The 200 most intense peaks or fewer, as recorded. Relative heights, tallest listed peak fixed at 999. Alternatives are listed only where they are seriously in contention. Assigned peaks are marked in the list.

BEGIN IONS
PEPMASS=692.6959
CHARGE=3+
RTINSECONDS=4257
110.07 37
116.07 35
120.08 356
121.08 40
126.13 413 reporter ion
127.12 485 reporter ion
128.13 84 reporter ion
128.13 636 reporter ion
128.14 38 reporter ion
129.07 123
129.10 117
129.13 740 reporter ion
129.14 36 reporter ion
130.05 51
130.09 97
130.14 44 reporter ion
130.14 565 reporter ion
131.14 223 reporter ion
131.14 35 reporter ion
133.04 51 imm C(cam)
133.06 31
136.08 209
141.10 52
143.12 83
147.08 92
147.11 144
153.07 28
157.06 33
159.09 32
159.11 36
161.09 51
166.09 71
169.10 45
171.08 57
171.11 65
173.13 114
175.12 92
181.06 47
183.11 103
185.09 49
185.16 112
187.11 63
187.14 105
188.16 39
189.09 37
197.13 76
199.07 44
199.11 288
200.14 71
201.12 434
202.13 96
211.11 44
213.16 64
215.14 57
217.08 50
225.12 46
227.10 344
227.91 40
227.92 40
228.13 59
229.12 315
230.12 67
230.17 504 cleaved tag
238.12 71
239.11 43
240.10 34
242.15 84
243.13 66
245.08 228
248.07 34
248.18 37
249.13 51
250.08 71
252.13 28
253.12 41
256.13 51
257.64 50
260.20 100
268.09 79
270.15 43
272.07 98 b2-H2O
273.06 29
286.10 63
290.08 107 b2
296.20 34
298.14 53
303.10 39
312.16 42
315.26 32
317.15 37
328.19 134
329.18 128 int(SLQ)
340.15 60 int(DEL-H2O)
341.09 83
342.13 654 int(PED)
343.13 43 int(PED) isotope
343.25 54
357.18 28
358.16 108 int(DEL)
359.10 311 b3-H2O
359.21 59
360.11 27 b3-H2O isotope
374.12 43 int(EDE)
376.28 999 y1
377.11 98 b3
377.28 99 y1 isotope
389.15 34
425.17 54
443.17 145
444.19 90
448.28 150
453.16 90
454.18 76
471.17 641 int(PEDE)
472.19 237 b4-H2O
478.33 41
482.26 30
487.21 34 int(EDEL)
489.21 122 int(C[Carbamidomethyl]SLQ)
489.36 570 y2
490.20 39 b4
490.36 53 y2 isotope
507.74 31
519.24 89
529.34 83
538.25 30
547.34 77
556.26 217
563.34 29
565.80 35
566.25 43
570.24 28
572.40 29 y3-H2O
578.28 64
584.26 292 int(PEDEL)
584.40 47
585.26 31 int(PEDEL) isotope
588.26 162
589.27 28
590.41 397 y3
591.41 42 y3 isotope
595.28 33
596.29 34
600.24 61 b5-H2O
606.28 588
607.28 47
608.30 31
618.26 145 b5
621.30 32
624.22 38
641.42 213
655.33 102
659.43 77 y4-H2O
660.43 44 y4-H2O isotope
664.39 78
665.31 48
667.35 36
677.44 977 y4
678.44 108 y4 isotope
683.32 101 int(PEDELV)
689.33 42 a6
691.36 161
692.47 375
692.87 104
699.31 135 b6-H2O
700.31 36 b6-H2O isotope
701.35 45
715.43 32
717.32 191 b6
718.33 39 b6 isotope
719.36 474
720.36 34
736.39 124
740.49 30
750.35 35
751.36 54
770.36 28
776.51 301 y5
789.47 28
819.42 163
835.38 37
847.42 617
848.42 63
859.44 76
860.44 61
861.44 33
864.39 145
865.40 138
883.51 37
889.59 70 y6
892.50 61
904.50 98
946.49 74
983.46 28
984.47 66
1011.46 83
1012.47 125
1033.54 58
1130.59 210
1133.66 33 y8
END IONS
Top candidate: EC[Carbamidomethyl]SLQVPEDELVSTLK[TMT6plex]
P(correct): 0.99
Modifications: carbamidomethylation on C2 and a TMT 6/10/11-plex tag on K16; Elemental formula: C86[13C]4H151N20[15N]O32S; Calculated monoisotopic mass: 2075.0659 Da; Precursor mass error: -0.0 ppm; Matched intensity: 46%; Backbone bonds with an ion: 12 of 15; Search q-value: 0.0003; Protein: Ubiquitin-like protein 4A (UBL4A, P11441); Location: 12-27; Protein's organism: Homo sapiens; Residues the ladder does not order: E1-C2, P7-E8, D9-E10

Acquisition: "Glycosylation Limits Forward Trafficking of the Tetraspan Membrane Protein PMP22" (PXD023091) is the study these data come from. Species sampled: Homo sapiens. Conditions of this sample: strain: HEK293; material: cell lysate; treatment: anti-myc co-immunoprecipitation (PMP22 bait); extract: anti-myc immunoprecipitate; method: TMT 6-plex, MudPIT LC-MS/MS. Digested with trypsin. Precursor fragmentation: HCD.